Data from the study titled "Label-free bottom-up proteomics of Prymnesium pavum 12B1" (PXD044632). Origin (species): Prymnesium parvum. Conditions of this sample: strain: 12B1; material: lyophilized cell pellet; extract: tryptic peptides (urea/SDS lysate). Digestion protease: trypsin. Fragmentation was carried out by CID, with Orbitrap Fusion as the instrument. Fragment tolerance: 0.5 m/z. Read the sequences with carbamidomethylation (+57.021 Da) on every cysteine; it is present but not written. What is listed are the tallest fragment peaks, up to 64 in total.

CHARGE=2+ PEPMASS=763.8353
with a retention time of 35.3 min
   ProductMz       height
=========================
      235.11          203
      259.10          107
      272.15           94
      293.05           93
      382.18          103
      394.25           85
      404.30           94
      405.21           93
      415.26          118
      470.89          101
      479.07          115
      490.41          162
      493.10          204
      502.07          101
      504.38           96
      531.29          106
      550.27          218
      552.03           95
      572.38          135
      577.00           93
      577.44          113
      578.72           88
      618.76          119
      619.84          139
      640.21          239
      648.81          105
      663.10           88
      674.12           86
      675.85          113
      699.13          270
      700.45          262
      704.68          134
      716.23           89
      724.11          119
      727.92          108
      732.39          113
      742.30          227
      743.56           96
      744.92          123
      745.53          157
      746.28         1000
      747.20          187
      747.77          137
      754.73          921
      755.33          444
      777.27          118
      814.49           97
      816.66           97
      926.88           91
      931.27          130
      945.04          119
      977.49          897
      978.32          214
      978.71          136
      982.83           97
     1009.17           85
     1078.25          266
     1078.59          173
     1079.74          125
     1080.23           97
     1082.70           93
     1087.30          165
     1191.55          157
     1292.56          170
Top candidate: SM(+15.99)TLTPEEEAQM(+15.99)K
Match confidence: 90%
Modifications: oxidation on M2 and oxidation on M12; Molecular formula: C61H103N15O26S2; Error: -5.2 ppm; Share of listed intensity explained: 29%
Peak labels:
mz,ion
754.73,prec-H2O++
977.49,y8+
550.27,b5+
978.32,y8+ 13C
493.10,y4+
235.11,b2+
1078.59,y9+
1292.56,y11+
1191.55,y10+
1079.74,y9+ 13C